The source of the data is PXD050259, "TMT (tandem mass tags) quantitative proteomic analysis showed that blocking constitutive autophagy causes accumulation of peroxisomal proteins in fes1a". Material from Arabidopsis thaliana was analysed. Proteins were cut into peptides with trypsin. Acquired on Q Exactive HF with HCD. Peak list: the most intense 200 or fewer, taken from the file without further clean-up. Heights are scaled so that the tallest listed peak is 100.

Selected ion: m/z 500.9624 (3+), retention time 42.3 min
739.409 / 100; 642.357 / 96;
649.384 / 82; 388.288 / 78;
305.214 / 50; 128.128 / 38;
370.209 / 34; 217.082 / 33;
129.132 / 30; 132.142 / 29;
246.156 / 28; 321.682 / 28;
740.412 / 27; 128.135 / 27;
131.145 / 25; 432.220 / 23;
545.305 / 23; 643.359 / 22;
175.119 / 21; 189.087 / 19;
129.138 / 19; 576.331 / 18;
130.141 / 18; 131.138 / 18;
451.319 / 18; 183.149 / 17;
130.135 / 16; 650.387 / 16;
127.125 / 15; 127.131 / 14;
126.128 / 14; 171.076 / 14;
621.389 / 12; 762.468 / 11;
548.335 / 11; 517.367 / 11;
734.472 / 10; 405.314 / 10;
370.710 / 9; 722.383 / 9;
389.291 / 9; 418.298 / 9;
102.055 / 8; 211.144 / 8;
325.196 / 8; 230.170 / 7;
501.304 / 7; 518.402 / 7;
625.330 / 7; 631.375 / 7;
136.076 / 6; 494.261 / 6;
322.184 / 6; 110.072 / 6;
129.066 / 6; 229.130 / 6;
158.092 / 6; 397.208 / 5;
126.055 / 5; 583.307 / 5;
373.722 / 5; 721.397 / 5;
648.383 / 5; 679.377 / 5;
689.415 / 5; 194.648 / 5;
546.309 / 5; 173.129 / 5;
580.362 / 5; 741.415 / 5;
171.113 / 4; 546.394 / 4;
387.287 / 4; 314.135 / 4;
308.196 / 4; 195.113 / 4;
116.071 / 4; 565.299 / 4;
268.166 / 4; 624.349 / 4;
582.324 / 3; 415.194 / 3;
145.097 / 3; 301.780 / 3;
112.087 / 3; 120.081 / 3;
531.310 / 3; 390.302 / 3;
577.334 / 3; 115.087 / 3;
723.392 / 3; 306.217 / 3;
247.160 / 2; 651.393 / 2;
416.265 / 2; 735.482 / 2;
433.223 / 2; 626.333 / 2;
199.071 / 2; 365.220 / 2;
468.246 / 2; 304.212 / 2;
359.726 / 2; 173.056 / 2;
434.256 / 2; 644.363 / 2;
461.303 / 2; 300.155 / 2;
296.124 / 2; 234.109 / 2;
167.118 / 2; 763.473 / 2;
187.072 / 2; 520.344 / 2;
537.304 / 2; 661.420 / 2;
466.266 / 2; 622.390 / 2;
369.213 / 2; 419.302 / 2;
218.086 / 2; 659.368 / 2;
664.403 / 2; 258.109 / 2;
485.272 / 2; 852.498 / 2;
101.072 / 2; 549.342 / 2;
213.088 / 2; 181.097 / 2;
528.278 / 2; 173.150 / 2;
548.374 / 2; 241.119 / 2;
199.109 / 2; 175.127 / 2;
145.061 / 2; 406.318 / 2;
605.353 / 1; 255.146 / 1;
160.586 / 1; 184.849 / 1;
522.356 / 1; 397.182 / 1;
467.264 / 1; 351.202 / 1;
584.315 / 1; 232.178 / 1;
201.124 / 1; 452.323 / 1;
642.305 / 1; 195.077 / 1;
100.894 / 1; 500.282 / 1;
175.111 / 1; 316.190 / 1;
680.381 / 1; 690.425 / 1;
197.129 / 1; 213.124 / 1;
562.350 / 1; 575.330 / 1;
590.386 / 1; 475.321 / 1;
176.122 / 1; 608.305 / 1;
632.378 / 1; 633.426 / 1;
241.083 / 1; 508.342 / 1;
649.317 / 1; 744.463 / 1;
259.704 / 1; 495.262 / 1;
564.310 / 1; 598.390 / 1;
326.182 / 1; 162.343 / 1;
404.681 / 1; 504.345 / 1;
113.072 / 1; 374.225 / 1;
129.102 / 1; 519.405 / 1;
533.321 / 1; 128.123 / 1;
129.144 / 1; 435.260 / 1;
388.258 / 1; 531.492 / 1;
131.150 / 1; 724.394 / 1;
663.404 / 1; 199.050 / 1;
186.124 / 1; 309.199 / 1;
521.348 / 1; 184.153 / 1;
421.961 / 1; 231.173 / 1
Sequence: TDK(+304.21)LPPLGEAR
Est. probability: 99%
Other possibilities: n/a
Calculated mass: 1499.8632 Da | Precursor error: +1.4 ppm | Intensity explained: 75% | Bonds covered: 8 of 10 | Precursor neutral mass: 1499.865 Da | Order taken from the database: T1-D2, G8-E9
Matched peaks:
* 739.409 = y7
* 642.357 = y6
* 649.384 = b3
* 305.214 = cleaved tag
* 128.128 = reporter ion
* 370.209 = y7++
* 217.082 = b2
* 129.132 = reporter ion
* 132.142 = reporter ion
* 246.156 = y2
* 321.682 = y6++
* 740.412 = y7 13C
* 128.135 = reporter ion
* 131.145 = reporter ion
* 432.220 = y4
* 545.305 = y5
* 643.359 = y6 13C
* 175.119 = y1
* 189.087 = a2
* 129.138 = reporter ion
* 130.141 = reporter ion
* 131.138 = reporter ion
* 183.149 = int LP-CO
* 130.135 = reporter ion
* 650.387 = b3 13C
* 127.125 = reporter ion
* 127.131 = reporter ion
* 126.128 = reporter ion
* 621.389 = a3
* 762.468 = b4
* 548.335 = int DK(+304.21)
* 734.472 = a4
* 370.710 = y7++ 13C
* 722.383 = y7-NH3
* 102.055 = imm. E
* 211.144 = int LP
* 325.196 = b3++
* 518.402 = int K(+304.21)L-CO
* 625.330 = y6-NH3
* 631.375 = b3-H2O
* 494.261 = int PPLGE
* 322.184 = y6++ 13C
* 229.130 = y2-NH3
* 158.092 = y1-NH3
* 397.208 = int PLGE
* 721.397 = y7-H2O
* 546.309 = y5 13C
* 741.415 = y7 13C2
* 171.113 = int LG
* 546.394 = int K(+304.21)L
* 308.196 = int LPP
* 195.113 = int PP
* 565.299 = int PPLGEA
* 268.166 = int PLG
* 624.349 = y6-H2O
* 415.194 = y4-NH3
* 112.087 = imm. R-NH3
* 723.392 = y7-NH3 13C
* 306.217 = cleaved tag 13C
* 247.160 = y2 13C
* 651.393 = b3 13C2
* 735.482 = a4 13C
* 433.223 = y4 13C
* 626.333 = y6-NH3 13C
* 199.071 = b2-H2O
* 365.220 = int PPLG
* 468.246 = int PLGEA
* 644.363 = y6 13C2
* 300.155 = int LGE
* 167.118 = int PP-CO
* 763.473 = b4 13C
* 187.072 = int GE
* 520.344 = int DK(+304.21)-CO
* 661.420 = int DK(+304.21)L
* 622.390 = a3 13C
* 218.086 = b2 13C
* 258.109 = int GEA
* 852.498 = y8
* 549.342 = int DK(+304.21) 13C
* 528.278 = y5-NH3
* 316.190 = b3-H2O++
* 176.122 = y1 13C
* 632.378 = b3-H2O 13C
* 744.463 = b4-H2O
* 495.262 = int PPLGE 13C
* 519.405 = int K(+304.21)L-CO 13C
* 128.123 = reporter ion
* 129.144 = reporter ion
* 131.150 = reporter ion
* 724.394 = y7-NH3 13C2
* 309.199 = int LPP 13C
* 521.348 = int DK(+304.21)-CO 13C
* 184.153 = int LP-CO 13C